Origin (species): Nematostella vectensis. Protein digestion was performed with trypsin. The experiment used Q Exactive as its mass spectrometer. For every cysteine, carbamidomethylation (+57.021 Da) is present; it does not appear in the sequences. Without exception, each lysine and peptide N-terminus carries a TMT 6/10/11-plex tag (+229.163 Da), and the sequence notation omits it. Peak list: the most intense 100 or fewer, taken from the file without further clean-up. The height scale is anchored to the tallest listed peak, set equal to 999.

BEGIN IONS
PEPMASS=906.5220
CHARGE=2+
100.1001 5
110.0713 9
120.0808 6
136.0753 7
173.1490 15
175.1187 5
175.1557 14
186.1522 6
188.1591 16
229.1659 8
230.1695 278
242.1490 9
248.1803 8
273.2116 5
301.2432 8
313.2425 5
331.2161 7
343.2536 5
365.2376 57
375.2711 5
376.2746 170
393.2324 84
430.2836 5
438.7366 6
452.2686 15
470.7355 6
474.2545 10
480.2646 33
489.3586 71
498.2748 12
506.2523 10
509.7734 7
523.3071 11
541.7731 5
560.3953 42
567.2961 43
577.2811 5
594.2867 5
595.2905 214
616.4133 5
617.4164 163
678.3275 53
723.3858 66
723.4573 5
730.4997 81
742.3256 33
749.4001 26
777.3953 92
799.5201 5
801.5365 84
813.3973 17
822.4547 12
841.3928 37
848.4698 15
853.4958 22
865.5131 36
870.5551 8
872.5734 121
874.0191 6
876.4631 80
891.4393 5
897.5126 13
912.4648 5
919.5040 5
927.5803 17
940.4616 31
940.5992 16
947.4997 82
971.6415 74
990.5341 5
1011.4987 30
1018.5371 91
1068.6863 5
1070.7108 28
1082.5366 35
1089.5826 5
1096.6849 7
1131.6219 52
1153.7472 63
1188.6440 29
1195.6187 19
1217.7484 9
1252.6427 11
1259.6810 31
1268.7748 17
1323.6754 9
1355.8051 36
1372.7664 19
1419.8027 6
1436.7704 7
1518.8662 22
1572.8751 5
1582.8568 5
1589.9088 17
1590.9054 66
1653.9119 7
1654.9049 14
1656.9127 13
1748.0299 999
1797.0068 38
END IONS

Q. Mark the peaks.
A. 376.27 y1 +K, 489.36 y2 +L, 560.40 y3 +A, 617.42 y4 +G, 730.50 y5 +I, 801.54 y6 +A, 872.57 y7 +A, 971.64 y8 +V, 1070.71 y9 +V, 1217.75 y10 +M[Oxidation], 1419.80 y12 +SD, 393.23 b1 +Y, 480.26 b2 +S, 595.29 b3 +D, 742.33 b4 +M[Oxidation], 841.39 b5 +V, 940.46 b6 +V, 1011.50 b7 +A, 1082.54 b8 +A, 1195.62 b9 +I, 1252.64 b10 +G, 1323.68 b11 +A, 1436.77 b12 +L, 1153.75 y10-CH4SO, 1268.77 y11-CH4SO, 1355.81 y12-CH4SO, 577.28 b3-H2O, 678.33 b4-CH4SO, 777.40 b5-CH4SO, 876.46 b6-CH4SO, 947.50 b7-CH4SO, 1018.54 b8-CH4SO, 1131.62 b9-CH4SO, 1188.64 b10-CH4SO, 1259.68 b11-CH4SO, 1372.77 b12-CH4SO, 365.24 a1, 452.27 a2, 567.30 a3, 813.40 a5, 912.46 a6, 897.51 parent-H2O^2, 242.15 internal VAA, 136.08 immonium Y, 230.17 intact tag

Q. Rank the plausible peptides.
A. YSDM[Oxidation]VVAAIGALK
Posterior probability: 99%

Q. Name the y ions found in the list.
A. y1, y2, y3, y4, y5, y6, y7, y8, y9, y10 and y12.

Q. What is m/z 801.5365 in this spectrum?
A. Ion y6 is the peak at m/z 801.5365: the last 6 residues (AIGALK), charge 1+.